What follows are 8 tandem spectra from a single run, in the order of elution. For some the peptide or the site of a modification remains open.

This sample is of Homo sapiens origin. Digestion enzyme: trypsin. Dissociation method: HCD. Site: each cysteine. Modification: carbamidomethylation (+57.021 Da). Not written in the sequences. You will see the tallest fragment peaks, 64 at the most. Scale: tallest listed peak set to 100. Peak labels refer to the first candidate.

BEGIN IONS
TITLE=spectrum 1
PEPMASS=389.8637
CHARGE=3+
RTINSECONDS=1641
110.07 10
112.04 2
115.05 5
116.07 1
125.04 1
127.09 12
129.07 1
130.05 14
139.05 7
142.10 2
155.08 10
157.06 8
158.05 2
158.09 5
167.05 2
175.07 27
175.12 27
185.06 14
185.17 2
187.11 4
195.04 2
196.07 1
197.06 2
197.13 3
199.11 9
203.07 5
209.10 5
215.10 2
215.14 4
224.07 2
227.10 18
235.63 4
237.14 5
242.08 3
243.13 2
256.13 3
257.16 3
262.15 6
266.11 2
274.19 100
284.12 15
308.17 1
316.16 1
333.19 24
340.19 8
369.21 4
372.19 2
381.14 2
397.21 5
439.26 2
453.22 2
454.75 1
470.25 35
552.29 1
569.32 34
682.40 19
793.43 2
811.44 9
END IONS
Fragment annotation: y1 (175.12), y2 (262.15), y3 (333.19), y4 (470.25), y4(2+) (235.63), y5 (569.32), y6 (682.40), y7 (811.44), y8(2+) (454.75), b2 (203.07), y1-NH3 (158.09), y3-NH3 (316.16), y4-NH3 (453.22), y5-NH3 (552.29), y7-H2O (793.43), b2-H2O (185.06), b3-H2O (242.08), a2 (175.07), int GP-CO (127.09), int GP (155.08), int PE-CO (199.11), int HA (209.10), int EI-CO (215.14), int PE (227.10), int VH (237.14), int EI (243.13), int GPE-H2O (266.11), int GPE (284.12), int VHA (308.17), int PEI (340.19), int PEIV (439.26), imm H (110.07)
ID: N[Deamidated]SGPEIVHASR
Certainty: 0.99
Mods: deamidation on N1 | Calculated mass: 1166.5680 Da | Explained intensity: 64% | Bonds covered: 9 of 10 | Protein: Poly(A)-specific ribonuclease PNLDC1 (PNLDC1, Q8NA58) | Residues the ladder does not order: N1-S2

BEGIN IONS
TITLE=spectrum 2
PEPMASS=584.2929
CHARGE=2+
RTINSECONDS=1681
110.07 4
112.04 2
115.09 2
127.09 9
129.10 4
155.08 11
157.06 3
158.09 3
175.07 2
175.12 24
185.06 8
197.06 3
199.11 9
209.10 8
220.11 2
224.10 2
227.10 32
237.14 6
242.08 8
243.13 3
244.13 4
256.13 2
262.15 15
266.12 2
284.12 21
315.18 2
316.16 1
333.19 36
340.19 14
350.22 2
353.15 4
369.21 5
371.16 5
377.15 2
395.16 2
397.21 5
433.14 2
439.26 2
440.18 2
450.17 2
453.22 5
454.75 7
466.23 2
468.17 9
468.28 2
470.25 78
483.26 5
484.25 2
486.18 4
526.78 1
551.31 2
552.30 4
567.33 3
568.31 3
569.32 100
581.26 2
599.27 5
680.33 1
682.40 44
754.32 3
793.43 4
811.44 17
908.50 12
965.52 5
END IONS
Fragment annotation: y1 (175.12), y2 (262.15), y3 (333.19), y4 (470.25), y5 (569.32), y6 (682.40), y7 (811.44), y8 (908.50), y8(2+) (454.75), y9 (965.52), y9(2+) (483.26), y10(2+) (526.78), b5 (486.18), b6 (599.27), y1-NH3 (158.09), y3-H2O (315.18), y3-NH3 (316.16), y4-NH3 (453.22), y5-H2O (551.31), y5-NH3 (552.30), y7-H2O (793.43), b2-H2O (185.06), b3-H2O (242.08), b5-H2O (468.17), b6-H2O (581.26), b7-H2O (680.33), a2 (175.07), int GP-CO (127.09), int GP (155.08), int PE-CO (199.11), int HA (209.10), int PE (227.10), int VH (237.14), int EI (243.13), int GPE-H2O (266.12), int GPE (284.12), int PEI (340.19), int IVH (350.22), int SGPE (371.16), int GPEI (397.21), int PEIV (439.26), imm H (110.07)
ID: N[Deamidated]SGPEIVHASR
Certainty: 0.99
Mods: deamidation on N1 | Calculated mass: 1166.5680 Da | Explained intensity: 90% | Bonds covered: 10 of 10 | Protein: Poly(A)-specific ribonuclease PNLDC1 (PNLDC1, Q8NA58) | Residues the ladder does not order: none

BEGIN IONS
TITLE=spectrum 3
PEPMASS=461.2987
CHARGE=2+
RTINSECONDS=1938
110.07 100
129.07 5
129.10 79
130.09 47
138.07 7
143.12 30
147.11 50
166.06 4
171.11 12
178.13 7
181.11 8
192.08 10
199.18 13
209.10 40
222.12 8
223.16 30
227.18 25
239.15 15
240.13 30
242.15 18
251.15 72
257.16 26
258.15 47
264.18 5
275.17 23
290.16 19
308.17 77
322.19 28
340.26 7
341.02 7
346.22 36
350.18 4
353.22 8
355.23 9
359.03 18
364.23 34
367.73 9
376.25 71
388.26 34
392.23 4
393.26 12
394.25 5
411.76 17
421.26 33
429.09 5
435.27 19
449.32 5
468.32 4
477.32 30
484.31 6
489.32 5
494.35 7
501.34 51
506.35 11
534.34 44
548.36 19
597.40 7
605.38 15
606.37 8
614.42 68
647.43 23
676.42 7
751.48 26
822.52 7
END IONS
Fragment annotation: y1 (147.11), y2 (275.17), y3 (388.26), y4 (501.34), y5 (614.42), y6 (751.48), y6(2+) (376.25), y7 (822.52), y7(2+) (411.76), b2 (171.11), b3 (308.17), b4 (421.26), b5 (534.34), b6 (647.43), y1-H2O (129.10), y1-NH3 (130.09), y2-H2O (257.16), y2-NH3 (258.15), y4-NH3 (484.31), y5-NH3 (597.40), y6-NH3(2+) (367.73), b3-H2O (290.16), a2 (143.12), a4 (393.26), a5 (506.35), int AH-CO (181.11), int LL-CO (199.18), int AH (209.10), int HL-CO (223.16), int LL (227.18), int LQ (242.15), int HL (251.15), int AHL (322.19), int LLL (340.26), int LLQ (355.23), int HLL (364.23), int AHLL (435.27), int LLLQ (468.32), int HLLL (477.32), imm H (110.07)
ID: VAHLLLQK
Certainty: 0.99
Mods: none | Calculated mass: 920.5807 Da | Explained intensity: 84% | Bonds covered: 7 of 7 | Protein: Poly(A)-specific ribonuclease PNLDC1 (PNLDC1, Q8NA58) | Residues the ladder does not order: none

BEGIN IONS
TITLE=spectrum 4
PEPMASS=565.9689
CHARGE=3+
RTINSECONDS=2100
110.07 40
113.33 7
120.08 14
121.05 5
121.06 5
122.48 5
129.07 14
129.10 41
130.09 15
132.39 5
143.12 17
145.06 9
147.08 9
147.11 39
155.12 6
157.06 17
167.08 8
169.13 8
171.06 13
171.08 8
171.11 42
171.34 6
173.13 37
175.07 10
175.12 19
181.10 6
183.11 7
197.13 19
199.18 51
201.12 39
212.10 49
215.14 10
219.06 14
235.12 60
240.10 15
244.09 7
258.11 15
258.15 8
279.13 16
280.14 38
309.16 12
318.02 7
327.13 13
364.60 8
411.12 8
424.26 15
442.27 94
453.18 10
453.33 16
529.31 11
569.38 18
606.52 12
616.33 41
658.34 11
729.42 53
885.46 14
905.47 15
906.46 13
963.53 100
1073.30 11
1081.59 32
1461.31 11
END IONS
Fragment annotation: y1 (147.11), y4 (442.27), y6 (616.33), y7 (729.42), y9 (963.53), b2 (171.11), b3 (258.15), y1-H2O (129.10), y1-NH3 (130.09), y4-H2O (424.26), a2 (143.12), imm H (110.07)
ID: LGSSSTSIPHLSSPPTK
Certainty: 0.99
Mods: none | Calculated mass: 1694.8839 Da | Explained intensity: 40% | Bonds covered: 7 of 16 | Protein: Transient receptor potential cation channel subfamily M member 7 (TRPM7, Q96QT4) | Residues the ladder does not order: L1-G2, S4-I8, P9-H10, P14-T16

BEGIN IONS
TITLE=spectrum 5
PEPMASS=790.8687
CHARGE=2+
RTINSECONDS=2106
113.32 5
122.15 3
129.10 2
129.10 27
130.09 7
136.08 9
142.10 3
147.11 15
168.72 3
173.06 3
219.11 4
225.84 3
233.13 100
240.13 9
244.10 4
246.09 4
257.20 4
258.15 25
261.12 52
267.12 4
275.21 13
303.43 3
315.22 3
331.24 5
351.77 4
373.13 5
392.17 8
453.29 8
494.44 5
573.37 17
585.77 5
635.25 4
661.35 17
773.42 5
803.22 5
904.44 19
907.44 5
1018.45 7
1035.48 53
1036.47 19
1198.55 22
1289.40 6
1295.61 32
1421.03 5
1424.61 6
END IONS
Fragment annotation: y1 (147.11), y2 (275.21), y5 (661.35), y7 (904.44), y8 (1035.48), y9 (1198.55), y10 (1295.61), b2 (173.06), y1-H2O (129.10), y1-NH3 (130.09), y2-H2O (257.20), y8-NH3 (1018.45), a3 (258.15), int NEE (373.13), int PYM (392.17), int PYMNE (635.25), imm Y (136.08)
ID: N[Deamidated]GIPYMNEEQEKK
Certainty: 0.99
Mods: deamidation on N1 | Calculated mass: 1579.7188 Da | Explained intensity: 47% | Bonds covered: 8 of 12 | Protein: Poly(A)-specific ribonuclease PNLDC1 (PNLDC1, Q8NA58) | Residues the ladder does not order: N1-G2, N7-E8, E9-E11

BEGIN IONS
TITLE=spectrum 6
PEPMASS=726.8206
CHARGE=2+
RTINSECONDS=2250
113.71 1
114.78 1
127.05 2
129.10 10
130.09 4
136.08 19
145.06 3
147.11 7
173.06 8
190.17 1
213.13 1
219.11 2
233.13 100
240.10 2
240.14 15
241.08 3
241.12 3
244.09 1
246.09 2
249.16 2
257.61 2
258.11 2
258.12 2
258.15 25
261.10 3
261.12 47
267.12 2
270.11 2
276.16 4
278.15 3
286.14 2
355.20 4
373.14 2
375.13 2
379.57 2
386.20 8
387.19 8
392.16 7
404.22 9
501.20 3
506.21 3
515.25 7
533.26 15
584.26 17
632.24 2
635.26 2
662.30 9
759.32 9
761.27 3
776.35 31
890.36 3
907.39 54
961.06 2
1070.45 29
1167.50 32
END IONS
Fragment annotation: y1 (147.11), y2 (276.16), y3 (404.22), y4 (533.26), y5 (662.30), y6 (776.35), y7 (907.39), y8 (1070.45), y9 (1167.50), y9(2+) (584.26), b2 (173.06), b3 (286.14), y1-H2O (129.10), y1-NH3 (130.09), y3-H2O (386.20), y3-NH3 (387.19), y4-H2O (515.25), y6-NH3 (759.32), y7-NH3 (890.36), a2 (145.06), a3 (258.15), int PY-CO (233.13), int EQ-H2O (240.10), int NE (244.09), int MN (246.09), int EQ (258.11), int PY (261.12), int NEE (373.14), int MNE (375.13), int PYM (392.16), int NEEQ (501.20), int PYMN (506.21), int PYMNE (635.26), imm Y (136.08)
ID: N[Deamidated]GIPYMNEEQEK
Certainty: 0.99
Mods: deamidation on N1 | Calculated mass: 1451.6239 Da | Explained intensity: 89% | Bonds covered: 10 of 11 | Protein: Poly(A)-specific ribonuclease PNLDC1 (PNLDC1, Q8NA58) | Residues the ladder does not order: N1-G2

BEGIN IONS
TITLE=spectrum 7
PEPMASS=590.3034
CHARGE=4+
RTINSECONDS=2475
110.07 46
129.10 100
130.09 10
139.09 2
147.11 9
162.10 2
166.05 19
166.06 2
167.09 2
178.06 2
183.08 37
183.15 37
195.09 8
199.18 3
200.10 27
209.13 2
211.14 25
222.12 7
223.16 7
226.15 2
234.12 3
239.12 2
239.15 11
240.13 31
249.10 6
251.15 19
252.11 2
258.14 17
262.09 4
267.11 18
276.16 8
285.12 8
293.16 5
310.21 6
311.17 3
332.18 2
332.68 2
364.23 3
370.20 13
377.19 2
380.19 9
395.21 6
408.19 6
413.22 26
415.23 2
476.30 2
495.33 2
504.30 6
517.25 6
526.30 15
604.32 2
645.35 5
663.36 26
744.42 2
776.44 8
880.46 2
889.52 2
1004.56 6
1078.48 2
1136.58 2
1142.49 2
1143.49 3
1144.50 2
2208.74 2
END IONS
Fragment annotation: y1 (147.11), y2 (276.16), y3 (413.22), y4 (526.30), y5 (663.36), y5(2+) (332.18), y6 (776.44), y7 (889.52), y8 (1004.56), b2 (200.10), y1-H2O (129.10), y1-NH3 (130.09), y2-H2O (258.14), y3-H2O (395.21), y5-H2O (645.35), b2-NH3 (183.08), b3-NH3 (311.17), int PLV (310.21), int LLH (364.23), int LHE (380.19), int PLVGH (504.30), int HLHE (517.25), imm H (110.07)
ID: AQKPLVGHNM[Oxidation]MMDLLHLHEK
Certainty: 0.30
Could also be: AQKPLVGHNMMM[Oxidation]DLLHLHEK, 0.30; AQKPLVGHNMM[Oxidation]MDLLHLHEK, 0.25
Protein: Poly(A)-specific ribonuclease PNLDC1 (PNLDC1, Q8NA58)

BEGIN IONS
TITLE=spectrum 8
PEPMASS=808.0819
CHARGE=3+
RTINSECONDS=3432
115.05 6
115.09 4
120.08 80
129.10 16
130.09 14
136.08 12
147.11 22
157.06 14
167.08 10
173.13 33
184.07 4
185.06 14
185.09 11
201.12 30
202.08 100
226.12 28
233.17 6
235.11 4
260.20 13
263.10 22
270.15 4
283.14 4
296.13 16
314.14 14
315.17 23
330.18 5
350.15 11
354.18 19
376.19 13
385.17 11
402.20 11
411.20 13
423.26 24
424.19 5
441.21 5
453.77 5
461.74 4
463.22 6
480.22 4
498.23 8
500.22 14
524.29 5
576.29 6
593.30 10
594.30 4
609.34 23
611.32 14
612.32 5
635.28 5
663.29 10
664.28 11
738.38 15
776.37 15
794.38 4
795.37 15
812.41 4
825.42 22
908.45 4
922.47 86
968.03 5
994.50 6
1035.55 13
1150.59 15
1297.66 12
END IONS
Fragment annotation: y1 (147.11), y2 (260.20), y3 (423.26), y4 (609.34), y5 (738.38), y6 (825.42), y7 (922.47), y7(2+) (461.74), y8 (1035.55), y9 (1150.59), y10 (1297.66), b2 (202.08), b3 (315.17), b4 (402.20), y1-H2O (129.10), y1-NH3 (130.09), b2-H2O (184.07), b2-NH3 (185.06), b4-NH3 (385.17), b5-H2O (441.21), b8-H2O (794.38), b8-NH3 (795.37), b9-NH3 (908.45), b10-H2O (994.50), int PS-H2O (167.08), int LS-CO (173.13), int PS (185.09), int LS (201.12), int PQ (226.12), int FD-CO (235.11), int FD (263.10), int GPQ (283.14), int PSE-H2O (296.13), int PSE (314.14), int WY (350.15), int PQQ (354.18), int LFD (376.19), int GPQQ (411.20), int SLFD (463.22), int PSEW (500.22), int PSEWYL (776.37), imm F (120.08), imm Y (136.08)
ID: SNLSGPQQISLFDLPSEWYLK
Certainty: 0.99
Mods: none | Calculated mass: 2421.2216 Da | Explained intensity: 85% | Bonds covered: 13 of 20 | Protein: Poly(A)-specific ribonuclease PNLDC1 (PNLDC1, Q8NA58) | Residues the ladder does not order: S1-N2, G5-L11